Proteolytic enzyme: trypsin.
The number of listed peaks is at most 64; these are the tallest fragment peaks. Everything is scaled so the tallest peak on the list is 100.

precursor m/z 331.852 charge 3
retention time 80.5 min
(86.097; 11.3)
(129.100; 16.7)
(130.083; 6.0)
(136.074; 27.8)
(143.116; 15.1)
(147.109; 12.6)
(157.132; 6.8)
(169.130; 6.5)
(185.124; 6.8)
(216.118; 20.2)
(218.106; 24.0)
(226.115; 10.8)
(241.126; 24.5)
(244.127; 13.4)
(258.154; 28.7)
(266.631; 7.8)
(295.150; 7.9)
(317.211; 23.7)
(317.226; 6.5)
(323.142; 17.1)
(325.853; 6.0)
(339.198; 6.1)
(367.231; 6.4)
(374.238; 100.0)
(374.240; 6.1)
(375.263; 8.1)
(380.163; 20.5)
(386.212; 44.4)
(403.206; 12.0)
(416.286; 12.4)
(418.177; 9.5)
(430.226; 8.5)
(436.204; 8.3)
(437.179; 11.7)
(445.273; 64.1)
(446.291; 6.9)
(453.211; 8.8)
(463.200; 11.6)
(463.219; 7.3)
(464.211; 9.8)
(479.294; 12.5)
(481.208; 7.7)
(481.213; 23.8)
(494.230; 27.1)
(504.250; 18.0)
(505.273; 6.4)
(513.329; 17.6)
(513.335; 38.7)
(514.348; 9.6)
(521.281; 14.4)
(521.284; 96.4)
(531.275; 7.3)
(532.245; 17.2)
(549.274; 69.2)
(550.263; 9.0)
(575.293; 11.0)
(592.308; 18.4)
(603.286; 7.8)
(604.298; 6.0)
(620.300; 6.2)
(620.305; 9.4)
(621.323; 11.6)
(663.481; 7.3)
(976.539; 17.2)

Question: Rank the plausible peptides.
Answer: TRQYALNK
Conf.: 98%

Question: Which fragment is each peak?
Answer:
mz,ion
86.097,imm(L/I)
129.100,y1-H2O
130.083,y1-NH3
136.074,imm(Y)
147.109,y1
241.126,b2-NH3
244.127,y2-NH3
258.154,b2
266.631,b4-NH3++
374.240,y3
386.212,b3
445.273,y4
521.281,a4
532.245,b4-NH3
549.274,b4
603.286,b5-NH3
620.305,b5